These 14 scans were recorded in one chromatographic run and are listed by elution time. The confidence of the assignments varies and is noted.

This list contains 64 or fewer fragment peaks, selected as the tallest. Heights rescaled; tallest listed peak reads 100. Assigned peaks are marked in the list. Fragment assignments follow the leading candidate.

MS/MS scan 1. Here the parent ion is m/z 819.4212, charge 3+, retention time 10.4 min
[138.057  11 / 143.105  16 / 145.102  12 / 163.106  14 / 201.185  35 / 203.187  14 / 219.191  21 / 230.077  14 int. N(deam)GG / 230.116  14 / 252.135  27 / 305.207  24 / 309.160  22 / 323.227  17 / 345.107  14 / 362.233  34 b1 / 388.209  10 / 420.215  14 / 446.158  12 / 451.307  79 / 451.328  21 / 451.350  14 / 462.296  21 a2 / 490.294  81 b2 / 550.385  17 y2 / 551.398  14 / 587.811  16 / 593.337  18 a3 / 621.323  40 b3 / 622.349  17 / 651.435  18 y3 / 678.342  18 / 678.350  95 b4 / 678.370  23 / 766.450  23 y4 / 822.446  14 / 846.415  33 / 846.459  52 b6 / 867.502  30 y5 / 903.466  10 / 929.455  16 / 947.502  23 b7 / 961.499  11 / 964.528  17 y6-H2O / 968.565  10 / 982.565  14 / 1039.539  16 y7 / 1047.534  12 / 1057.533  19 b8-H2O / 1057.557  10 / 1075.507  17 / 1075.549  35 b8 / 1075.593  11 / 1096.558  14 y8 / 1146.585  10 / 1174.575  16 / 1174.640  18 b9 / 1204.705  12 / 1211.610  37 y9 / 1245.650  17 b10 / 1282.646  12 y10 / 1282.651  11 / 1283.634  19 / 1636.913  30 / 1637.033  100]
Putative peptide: (itraq8)-GQMGPATQVAN(deam)GGDTDTVK(itraq8) (fairly high, 85%)
PTMs: an iTRAQ 8-plex tag on the N-terminus, deamidation on N11 and an iTRAQ 8-plex tag on K19

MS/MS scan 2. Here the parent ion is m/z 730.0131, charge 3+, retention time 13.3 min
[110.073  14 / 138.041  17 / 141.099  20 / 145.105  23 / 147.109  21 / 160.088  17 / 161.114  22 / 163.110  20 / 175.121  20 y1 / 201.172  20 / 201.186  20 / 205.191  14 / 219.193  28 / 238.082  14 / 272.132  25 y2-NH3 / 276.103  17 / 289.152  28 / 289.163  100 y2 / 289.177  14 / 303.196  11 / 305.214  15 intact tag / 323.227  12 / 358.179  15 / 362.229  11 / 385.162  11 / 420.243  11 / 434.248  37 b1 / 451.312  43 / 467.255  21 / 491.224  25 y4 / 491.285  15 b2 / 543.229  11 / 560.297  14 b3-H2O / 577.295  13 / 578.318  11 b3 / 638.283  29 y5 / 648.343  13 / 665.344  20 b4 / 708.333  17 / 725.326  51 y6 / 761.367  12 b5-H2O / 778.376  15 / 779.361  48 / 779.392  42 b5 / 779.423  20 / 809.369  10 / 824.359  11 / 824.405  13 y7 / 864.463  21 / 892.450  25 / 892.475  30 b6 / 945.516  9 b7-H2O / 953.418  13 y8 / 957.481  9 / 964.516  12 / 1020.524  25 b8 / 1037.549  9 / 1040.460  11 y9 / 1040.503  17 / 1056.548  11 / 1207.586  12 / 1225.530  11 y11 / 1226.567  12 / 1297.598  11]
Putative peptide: (itraq8)-EGSSNLAGQSEVSFSN(deam)NR (high, 98%)
PTMs: an iTRAQ 8-plex tag on the N-terminus and deamidation on N16; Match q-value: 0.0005

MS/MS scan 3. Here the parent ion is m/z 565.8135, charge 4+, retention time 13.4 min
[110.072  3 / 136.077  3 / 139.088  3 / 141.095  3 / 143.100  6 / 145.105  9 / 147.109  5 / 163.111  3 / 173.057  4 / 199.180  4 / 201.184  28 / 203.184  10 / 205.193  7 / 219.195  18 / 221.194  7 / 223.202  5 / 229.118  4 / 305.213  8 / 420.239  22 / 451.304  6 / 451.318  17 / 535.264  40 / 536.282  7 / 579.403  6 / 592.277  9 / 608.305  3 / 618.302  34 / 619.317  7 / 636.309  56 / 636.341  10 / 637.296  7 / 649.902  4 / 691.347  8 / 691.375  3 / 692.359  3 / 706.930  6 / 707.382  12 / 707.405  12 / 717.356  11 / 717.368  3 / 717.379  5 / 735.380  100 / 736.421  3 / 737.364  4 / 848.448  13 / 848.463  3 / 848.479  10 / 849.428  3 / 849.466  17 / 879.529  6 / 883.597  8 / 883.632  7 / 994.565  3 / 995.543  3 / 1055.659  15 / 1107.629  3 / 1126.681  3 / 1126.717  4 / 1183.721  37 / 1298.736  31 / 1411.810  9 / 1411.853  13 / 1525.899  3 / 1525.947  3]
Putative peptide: no reliable match

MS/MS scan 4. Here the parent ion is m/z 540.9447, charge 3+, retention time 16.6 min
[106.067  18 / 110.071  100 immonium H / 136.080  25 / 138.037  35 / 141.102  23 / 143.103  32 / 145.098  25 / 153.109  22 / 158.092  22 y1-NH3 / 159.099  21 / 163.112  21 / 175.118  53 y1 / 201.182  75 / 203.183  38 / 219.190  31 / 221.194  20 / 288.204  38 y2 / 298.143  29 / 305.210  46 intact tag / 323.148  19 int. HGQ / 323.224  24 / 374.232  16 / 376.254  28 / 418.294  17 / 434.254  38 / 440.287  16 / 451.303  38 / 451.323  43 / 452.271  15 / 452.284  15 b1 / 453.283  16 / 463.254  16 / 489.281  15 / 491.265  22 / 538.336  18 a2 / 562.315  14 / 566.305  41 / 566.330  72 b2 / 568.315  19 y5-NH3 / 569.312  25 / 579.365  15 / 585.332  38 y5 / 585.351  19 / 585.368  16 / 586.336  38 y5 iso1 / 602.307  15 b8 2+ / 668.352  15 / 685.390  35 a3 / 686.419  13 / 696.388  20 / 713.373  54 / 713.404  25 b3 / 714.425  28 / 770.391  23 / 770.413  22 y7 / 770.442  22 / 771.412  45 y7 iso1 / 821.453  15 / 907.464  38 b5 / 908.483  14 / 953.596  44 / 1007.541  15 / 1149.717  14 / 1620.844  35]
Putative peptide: (itraq8)-FNFHGQPAELR picked at isotope +1 (low, 60%) or (itraq8)-FNFHGQ(deam)PAELR (very low, 30%)
A deamidated peptide is hard to tell from a heavier isotope of the unmodified one.

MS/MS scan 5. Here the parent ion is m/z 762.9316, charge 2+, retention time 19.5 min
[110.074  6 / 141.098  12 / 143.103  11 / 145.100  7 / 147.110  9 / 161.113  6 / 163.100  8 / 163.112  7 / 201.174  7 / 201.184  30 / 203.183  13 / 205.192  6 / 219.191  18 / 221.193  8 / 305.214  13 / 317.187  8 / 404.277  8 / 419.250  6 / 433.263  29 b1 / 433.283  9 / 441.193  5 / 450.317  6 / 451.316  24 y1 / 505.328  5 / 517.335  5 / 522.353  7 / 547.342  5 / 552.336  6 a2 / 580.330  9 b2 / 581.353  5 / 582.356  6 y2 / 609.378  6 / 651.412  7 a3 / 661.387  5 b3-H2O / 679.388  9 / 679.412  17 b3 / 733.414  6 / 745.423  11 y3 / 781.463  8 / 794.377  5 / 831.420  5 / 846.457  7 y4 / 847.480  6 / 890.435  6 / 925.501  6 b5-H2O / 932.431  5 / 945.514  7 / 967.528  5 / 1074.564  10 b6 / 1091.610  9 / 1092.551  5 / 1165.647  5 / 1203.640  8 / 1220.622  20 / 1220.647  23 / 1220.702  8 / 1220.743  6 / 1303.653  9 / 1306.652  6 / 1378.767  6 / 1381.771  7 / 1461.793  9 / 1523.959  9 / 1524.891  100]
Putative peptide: (itraq8)-QFVTYMK(itraq8) (fairly high, 95%)
PTMs: an iTRAQ 8-plex tag on the N-terminus and an iTRAQ 8-plex tag on K7; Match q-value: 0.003

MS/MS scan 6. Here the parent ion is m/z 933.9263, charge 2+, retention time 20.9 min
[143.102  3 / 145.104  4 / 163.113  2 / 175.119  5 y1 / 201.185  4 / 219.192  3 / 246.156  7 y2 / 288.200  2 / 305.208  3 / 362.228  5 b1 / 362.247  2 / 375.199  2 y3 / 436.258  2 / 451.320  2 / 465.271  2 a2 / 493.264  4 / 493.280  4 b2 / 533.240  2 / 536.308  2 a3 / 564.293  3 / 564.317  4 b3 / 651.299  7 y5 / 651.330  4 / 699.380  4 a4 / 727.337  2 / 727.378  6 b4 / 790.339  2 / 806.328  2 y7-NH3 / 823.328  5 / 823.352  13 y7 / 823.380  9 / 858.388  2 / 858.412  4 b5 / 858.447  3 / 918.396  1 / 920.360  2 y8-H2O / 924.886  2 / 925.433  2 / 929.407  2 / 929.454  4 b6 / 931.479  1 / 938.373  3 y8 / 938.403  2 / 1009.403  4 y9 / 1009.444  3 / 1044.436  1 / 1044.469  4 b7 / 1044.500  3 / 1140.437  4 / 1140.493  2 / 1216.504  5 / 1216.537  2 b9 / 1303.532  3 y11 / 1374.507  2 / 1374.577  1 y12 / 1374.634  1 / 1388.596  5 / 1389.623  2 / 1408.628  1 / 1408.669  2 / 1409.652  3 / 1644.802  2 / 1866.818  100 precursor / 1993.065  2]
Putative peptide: (itraq8)-GMAYMAN(deam)GDFEEAR (high, 99%)
PTMs: an iTRAQ 8-plex tag on the N-terminus and deamidation on N7; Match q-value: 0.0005

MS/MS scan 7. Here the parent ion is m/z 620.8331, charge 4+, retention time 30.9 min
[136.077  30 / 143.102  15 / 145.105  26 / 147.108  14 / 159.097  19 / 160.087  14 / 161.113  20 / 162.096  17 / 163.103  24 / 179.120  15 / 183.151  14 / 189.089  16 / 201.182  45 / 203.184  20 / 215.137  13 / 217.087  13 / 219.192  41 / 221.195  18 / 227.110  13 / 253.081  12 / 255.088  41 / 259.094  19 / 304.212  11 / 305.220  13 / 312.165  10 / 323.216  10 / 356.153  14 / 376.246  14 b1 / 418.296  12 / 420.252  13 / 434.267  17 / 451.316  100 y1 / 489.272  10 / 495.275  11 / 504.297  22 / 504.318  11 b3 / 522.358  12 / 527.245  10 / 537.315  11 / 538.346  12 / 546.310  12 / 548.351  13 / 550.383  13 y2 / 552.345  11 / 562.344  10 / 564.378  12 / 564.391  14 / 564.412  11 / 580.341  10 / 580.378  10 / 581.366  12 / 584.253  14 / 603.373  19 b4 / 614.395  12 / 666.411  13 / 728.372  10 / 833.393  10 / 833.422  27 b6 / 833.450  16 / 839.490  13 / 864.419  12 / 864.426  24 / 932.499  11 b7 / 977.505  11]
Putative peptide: (itraq8)-AGAVDDVTDVVPIDEEVK(itraq8) picked at isotope +1 (fairly high, 85%)
PTMs: an iTRAQ 8-plex tag on the N-terminus and an iTRAQ 8-plex tag on K18; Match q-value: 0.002

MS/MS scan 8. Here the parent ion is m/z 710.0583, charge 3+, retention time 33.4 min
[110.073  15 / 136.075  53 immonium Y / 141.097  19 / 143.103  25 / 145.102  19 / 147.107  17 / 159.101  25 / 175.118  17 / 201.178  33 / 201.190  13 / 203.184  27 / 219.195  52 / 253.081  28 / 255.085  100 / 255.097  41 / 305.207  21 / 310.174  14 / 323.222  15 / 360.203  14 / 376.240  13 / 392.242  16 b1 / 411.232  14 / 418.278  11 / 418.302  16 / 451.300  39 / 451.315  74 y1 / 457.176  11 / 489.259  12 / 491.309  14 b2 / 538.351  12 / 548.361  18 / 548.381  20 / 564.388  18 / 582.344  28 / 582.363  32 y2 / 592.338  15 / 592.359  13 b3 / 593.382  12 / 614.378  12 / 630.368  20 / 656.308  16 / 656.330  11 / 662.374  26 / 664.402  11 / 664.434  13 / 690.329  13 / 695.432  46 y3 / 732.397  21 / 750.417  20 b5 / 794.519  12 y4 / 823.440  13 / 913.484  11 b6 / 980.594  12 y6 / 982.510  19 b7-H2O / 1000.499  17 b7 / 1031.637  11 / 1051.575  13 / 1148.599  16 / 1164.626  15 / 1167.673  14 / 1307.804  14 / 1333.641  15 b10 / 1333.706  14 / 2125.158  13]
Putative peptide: (itraq8)-SVTGTYSFGEVLMK(itraq8) picked at isotope +1 (high, 99%)
PTMs: an iTRAQ 8-plex tag on the N-terminus and an iTRAQ 8-plex tag on K14; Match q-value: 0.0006

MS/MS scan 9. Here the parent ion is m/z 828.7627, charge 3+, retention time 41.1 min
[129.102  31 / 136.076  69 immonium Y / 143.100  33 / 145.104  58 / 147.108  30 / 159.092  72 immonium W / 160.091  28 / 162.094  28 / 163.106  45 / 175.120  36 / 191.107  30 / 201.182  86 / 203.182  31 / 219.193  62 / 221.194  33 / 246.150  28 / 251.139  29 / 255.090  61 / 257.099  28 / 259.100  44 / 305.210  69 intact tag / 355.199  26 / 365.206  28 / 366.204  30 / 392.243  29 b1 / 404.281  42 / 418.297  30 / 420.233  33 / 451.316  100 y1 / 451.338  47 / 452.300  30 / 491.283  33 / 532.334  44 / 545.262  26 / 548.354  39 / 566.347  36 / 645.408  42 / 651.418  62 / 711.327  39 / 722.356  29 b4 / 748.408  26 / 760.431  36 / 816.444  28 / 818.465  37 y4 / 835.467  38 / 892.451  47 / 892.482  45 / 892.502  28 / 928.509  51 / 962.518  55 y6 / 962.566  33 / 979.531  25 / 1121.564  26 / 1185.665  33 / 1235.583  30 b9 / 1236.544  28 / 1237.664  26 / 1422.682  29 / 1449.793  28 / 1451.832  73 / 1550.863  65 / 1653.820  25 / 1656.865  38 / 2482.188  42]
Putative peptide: (itraq8)-SNSELGPMDWVGSGFYK(itraq8) picked at isotope +2 (fairly high, 90%)
PTMs: an iTRAQ 8-plex tag on the N-terminus and an iTRAQ 8-plex tag on K17; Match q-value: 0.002

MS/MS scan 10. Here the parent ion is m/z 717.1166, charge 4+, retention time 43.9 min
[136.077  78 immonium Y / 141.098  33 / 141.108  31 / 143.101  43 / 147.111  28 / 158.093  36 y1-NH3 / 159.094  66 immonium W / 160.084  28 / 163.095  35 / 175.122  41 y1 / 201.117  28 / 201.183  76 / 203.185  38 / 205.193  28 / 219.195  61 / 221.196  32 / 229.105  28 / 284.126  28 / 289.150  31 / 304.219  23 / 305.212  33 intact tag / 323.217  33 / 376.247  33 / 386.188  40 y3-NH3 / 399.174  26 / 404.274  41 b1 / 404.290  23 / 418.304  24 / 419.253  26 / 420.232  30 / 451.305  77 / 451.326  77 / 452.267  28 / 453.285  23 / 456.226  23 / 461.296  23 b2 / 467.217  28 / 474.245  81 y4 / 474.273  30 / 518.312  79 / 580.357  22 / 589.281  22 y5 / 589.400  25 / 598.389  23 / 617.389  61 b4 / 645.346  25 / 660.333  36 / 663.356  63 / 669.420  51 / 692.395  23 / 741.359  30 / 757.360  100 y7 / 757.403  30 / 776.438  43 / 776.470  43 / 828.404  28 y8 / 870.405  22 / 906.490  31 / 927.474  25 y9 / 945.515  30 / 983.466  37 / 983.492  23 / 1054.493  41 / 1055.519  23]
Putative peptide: (itraq8)-VGGVIGYDNTLWN(deam)GSVVAPADAPMR picked at isotope +1 (low, 50%) or (itraq8)-VGGVIGYDNTLWNGSVVAPADAPMR picked at isotope +2 (very low, 20%) or (itraq8)-VGGVIGYDN(deam)TLWNGSVVAPADAPMR picked at isotope +1 (very low, 15%)
A deamidated peptide is hard to tell from a heavier isotope of the unmodified one.

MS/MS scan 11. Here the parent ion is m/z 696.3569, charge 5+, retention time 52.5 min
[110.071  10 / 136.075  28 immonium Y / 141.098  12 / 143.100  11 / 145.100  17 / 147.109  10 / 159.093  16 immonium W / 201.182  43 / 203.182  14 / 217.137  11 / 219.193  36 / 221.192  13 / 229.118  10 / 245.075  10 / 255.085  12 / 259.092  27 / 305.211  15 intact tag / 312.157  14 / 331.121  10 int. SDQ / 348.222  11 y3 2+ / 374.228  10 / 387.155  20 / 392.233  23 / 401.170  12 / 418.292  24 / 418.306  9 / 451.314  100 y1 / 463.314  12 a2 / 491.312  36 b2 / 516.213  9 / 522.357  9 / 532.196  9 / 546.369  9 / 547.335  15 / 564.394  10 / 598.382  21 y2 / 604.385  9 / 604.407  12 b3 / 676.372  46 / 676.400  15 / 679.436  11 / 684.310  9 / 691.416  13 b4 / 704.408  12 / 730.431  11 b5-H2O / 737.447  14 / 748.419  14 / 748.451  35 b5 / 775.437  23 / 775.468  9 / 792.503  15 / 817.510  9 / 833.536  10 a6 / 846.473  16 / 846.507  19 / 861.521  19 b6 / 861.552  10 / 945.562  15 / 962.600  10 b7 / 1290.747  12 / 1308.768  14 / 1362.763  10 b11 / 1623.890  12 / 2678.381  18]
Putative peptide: (itraq8)-SVLSGITN(deam)GIDVTEWDPSSDQYIPFK(itraq8) (medium, 75%) or (itraq8)-SVLSGITNGIDVTEWDPSSDQYIPFK(itraq8) picked at isotope +1 (very low, 10%)
A deamidated peptide is hard to tell from a heavier isotope of the unmodified one.

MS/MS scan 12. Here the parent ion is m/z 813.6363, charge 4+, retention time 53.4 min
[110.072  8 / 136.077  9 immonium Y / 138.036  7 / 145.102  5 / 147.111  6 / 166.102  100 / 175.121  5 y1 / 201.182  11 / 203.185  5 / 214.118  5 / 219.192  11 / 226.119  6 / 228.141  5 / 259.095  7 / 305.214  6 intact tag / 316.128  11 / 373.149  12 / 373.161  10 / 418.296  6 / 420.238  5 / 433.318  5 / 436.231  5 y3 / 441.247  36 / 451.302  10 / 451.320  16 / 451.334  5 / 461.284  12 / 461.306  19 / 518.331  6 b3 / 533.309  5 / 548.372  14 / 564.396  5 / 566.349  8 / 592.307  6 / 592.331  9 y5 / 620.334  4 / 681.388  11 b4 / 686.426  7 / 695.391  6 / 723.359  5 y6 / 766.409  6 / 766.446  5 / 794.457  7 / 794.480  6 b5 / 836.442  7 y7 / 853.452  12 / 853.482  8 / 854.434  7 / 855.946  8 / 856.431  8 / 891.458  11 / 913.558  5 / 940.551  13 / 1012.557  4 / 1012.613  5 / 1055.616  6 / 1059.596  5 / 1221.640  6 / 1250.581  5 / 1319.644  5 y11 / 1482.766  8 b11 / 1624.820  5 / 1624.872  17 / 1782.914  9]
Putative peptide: (itraq8)-AAAYLINSQMDN(deam)GDYPQEEIMGVFNR (low, 55%) or (itraq8)-AAAYLINSQMDNGDYPQEEIMGVFNR picked at isotope +1 (very low, 30%)
A deamidated peptide is hard to tell from a heavier isotope of the unmodified one.

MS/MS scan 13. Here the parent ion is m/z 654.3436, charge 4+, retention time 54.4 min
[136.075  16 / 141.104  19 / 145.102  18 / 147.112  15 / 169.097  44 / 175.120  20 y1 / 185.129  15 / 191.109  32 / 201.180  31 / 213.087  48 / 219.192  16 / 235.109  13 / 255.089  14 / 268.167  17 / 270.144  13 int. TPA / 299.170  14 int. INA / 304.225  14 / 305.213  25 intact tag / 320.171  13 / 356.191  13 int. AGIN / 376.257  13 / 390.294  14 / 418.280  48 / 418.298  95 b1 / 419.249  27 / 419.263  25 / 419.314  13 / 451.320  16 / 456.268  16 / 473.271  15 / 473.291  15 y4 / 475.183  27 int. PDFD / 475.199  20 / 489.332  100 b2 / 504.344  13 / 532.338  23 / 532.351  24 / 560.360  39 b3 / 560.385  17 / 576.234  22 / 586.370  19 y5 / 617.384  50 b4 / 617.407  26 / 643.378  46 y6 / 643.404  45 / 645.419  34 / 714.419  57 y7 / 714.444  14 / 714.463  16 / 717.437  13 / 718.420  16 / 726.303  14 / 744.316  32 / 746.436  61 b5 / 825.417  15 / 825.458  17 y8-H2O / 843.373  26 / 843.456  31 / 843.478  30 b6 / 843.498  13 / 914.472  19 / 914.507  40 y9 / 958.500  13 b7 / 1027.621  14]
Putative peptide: (itraq8)-LAAGEPDFDTPAPIAEAGINAIR picked at isotope +1 (high, 99%)
PTMs: an iTRAQ 8-plex tag on the N-terminus; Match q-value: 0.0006

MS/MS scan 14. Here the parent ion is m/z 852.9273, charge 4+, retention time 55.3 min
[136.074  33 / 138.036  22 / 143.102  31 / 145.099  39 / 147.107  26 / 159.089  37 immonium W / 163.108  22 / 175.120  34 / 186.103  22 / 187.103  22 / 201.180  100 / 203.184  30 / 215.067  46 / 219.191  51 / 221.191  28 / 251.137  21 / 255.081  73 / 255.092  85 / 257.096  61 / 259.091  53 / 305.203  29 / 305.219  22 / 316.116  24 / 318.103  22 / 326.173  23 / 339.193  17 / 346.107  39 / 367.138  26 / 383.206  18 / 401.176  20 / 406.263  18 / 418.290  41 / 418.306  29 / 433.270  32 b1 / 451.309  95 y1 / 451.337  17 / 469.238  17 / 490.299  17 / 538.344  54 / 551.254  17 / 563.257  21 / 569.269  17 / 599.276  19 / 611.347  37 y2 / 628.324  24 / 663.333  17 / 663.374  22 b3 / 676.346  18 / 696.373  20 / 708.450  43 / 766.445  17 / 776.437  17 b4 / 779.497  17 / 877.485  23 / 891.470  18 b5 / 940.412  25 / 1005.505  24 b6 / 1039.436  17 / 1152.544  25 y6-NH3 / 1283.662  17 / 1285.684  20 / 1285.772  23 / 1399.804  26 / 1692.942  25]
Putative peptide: (itraq8)-QTEIDNFMVQQLDGTVNEWGWC(cam)K(itraq8) picked at isotope +2 (low, 60%) or (itraq8)-QTEIDNFMVQQLDGTVN(deam)EWGWC(cam)K(itraq8) picked at isotope +1 (very low, 15%)
A deamidated peptide is hard to tell from a heavier isotope of the unmodified one.

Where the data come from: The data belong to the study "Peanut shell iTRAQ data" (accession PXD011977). The sample originates from Arachis hypogaea. Proteomic identification and quantitation of peanut shells under different treatment conditions. Samples were iTRAQ-labelled, pooled into two multiplexed sets, and each set was separated into high-pH reversed-phase fractions analysed by LC-MS/MS. Proteolysis: trypsin. Instrument of acquisition: TripleTOF 5600.